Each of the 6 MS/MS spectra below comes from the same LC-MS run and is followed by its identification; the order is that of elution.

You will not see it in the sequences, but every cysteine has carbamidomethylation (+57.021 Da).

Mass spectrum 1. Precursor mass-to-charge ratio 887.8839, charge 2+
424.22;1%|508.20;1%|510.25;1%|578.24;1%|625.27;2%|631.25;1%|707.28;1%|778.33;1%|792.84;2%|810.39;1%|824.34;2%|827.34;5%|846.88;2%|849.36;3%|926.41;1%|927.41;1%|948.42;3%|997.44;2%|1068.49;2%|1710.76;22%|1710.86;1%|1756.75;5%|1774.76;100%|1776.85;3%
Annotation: 510.25 y_4, 625.27 y_5, 827.34 y_7, 926.41 y_8, 997.44 y_9, 1068.49 y_10, 578.24 b_5, 707.28 b_6, 778.33 b_7, 849.36 b_8, 948.42 b_9, 1774.76 parent, 927.41 y_8 13C
Best match: KM(+15.99)CAAEAAVSDDSFEK - 0.90

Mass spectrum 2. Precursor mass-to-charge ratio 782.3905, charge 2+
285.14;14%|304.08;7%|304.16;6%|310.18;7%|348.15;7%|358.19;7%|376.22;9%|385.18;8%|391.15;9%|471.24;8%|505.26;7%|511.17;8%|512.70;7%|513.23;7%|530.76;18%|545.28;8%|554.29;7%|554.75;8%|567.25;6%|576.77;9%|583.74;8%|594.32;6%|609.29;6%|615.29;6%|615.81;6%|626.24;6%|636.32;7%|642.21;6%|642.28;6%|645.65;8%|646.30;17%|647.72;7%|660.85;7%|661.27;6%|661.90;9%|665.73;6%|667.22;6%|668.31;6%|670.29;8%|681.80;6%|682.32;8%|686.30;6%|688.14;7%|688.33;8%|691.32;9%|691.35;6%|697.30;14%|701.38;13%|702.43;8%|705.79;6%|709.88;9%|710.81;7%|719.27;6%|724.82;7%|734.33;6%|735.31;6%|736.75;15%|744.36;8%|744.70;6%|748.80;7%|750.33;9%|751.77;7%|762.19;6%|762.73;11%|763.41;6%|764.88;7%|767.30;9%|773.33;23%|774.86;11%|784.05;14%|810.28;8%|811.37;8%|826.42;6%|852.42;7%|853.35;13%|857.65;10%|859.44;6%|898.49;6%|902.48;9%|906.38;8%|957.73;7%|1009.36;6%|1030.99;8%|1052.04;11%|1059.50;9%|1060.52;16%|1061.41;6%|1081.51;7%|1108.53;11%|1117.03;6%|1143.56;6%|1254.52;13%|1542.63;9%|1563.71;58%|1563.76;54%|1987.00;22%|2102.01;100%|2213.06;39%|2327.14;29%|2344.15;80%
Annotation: 701.38 y_7, 376.22 b_3, 505.26 b_4, 1059.50 b_9, 1563.76 parent
Best match: LVYEPCTPVDGVSK - 0.90

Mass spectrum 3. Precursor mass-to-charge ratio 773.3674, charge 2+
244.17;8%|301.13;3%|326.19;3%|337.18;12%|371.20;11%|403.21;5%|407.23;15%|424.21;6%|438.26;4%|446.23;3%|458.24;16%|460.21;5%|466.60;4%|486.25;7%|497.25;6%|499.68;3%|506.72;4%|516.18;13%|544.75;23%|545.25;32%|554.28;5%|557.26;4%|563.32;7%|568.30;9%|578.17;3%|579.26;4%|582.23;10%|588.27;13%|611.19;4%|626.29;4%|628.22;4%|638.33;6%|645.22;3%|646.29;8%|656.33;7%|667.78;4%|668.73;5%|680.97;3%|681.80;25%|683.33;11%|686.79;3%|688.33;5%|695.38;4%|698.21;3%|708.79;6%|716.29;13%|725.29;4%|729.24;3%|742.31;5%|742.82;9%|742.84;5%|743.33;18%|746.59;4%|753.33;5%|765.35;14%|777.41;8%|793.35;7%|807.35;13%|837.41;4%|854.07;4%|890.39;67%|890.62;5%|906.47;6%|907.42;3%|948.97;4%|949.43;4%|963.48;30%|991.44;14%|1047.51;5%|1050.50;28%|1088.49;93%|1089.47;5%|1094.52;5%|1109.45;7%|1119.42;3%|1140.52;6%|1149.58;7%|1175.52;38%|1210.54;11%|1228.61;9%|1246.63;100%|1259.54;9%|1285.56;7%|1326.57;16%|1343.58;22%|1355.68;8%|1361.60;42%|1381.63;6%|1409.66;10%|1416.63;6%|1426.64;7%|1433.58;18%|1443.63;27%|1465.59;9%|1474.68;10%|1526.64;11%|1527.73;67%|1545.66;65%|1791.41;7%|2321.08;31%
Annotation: 793.35 y_6, 890.39 y_7, 991.44 y_8, 1088.49 y_9, 544.75 y_9 2+, 1175.52 y_10, 588.27 y_10 2+, 1361.60 y_11, 1474.68 y_12, 371.20 b_3, 458.24 b_4, 656.33 b_6, 486.25 y_4-H2O, 646.29 y_5-H2O, 579.26 y_10-H2O 2+, 1343.58 y_11-H2O, 638.33 b_6-H2O, 1381.63 b_12-H2O, 516.18 PECE internal
Best match: AIWSPTPECEEVK - 0.99

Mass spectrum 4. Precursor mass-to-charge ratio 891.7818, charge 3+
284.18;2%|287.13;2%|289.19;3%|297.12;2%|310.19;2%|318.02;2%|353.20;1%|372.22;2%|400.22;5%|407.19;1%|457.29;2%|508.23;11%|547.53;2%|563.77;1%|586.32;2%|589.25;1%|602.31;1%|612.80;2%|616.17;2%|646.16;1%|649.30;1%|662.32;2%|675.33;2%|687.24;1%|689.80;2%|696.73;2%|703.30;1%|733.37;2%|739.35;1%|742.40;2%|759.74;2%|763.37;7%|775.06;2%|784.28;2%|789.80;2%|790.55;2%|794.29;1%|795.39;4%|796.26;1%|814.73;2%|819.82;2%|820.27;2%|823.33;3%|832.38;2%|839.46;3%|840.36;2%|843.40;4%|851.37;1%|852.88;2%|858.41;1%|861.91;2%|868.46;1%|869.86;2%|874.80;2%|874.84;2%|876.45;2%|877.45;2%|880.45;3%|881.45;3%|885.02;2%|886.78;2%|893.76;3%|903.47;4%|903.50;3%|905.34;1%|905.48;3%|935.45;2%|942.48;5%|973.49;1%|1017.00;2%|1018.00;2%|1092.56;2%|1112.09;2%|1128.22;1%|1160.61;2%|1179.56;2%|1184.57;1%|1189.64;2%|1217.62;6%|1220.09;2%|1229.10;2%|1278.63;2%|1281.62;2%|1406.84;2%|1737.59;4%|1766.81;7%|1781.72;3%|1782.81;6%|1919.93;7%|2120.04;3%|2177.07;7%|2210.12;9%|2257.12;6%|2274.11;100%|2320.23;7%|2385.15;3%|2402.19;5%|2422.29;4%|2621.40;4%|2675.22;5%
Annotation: 457.29 y_4, 733.37 y_6, 903.47 y_8, 1217.62 y_11, 795.39 y_15 2+, 880.45 y_17 2+, 1919.93 y_18, 1017.00 y_19 2+, 2120.04 y_20, 2177.07 y_21, 2274.11 y_22, 2402.19 y_23, 400.22 b_4, 2210.12 y_22-CH4SO, 2257.12 y_22-NH3, 2385.15 y_23-NH3, 372.22 a_4
Best match: LSAQPGSLCGLSAVDQSVGIM(+15.99)EPGKR - 0.90

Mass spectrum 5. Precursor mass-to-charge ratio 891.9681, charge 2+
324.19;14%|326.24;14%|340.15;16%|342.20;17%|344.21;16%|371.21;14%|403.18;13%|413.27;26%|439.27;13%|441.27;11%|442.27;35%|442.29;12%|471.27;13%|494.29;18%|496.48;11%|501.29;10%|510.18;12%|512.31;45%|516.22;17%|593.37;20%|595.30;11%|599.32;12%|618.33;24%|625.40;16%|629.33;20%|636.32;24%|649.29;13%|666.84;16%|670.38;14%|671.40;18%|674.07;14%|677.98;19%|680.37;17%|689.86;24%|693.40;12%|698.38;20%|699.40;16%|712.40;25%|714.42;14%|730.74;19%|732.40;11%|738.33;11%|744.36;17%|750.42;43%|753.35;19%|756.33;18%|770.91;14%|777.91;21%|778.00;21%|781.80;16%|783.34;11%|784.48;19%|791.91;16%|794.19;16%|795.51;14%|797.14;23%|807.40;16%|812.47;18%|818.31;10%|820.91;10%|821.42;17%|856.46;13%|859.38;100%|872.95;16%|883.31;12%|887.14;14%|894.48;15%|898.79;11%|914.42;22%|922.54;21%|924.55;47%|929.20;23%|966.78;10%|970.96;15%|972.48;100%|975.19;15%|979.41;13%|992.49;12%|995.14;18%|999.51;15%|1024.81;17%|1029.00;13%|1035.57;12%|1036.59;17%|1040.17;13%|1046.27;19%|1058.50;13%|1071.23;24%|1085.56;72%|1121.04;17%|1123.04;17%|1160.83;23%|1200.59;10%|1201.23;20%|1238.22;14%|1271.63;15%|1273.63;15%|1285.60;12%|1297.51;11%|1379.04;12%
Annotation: 629.33 y_5, 744.36 y_6, 859.38 y_7, 972.48 y_8, 1085.56 y_9, 1271.63 y_10, 636.32 y_10 2+, 777.91 y_13 2+, 342.20 b_3, 441.27 b_4, 512.31 b_5, 698.38 b_6, 924.55 b_8, 324.19 b_3-H2O, 494.29 b_5-H2O, 371.21 AWL internal
Best match: EVLVAWLIDDEPVER - 0.99

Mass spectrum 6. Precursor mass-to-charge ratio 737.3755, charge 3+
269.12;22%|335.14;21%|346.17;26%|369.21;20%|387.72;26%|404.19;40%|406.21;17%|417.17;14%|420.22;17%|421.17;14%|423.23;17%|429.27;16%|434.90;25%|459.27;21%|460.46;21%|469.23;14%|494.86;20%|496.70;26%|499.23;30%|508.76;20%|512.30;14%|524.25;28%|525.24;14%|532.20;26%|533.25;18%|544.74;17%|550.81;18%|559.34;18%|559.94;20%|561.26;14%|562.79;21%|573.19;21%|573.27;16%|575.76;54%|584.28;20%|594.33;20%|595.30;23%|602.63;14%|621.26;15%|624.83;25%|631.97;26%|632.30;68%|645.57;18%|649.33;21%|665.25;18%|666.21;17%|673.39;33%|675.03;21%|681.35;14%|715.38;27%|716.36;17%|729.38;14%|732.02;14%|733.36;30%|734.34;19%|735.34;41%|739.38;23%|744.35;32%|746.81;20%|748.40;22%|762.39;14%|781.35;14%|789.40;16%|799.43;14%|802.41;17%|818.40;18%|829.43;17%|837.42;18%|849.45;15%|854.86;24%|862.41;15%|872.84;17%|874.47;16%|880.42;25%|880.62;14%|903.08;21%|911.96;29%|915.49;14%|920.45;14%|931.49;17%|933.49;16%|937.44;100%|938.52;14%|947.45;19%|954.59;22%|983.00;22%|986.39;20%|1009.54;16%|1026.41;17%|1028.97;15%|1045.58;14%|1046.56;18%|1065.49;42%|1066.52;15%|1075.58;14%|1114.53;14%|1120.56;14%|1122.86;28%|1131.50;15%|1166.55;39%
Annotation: 404.19 y_3, 632.30 y_5, 733.36 y_6, 880.42 y_7, 937.44 y_8, 1065.49 y_9, 533.25 y_9 2+, 1166.55 y_10, 469.23 b_5, 818.40 b_8, 931.49 b_9, 862.41 y_7-H2O, 524.25 y_9-H2O 2+, 789.40 y_14-NH3 2+, 346.17 PFT internal, 421.17 GFTD internal, 429.27 TTLI internal, 673.39 PFTTLI internal
Best match: GISNPFTTLITQGFTDICPK - 0.99

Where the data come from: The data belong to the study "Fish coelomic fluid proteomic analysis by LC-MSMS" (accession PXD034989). Digest: trypsin. The spectra were recorded on timsTOF Pro.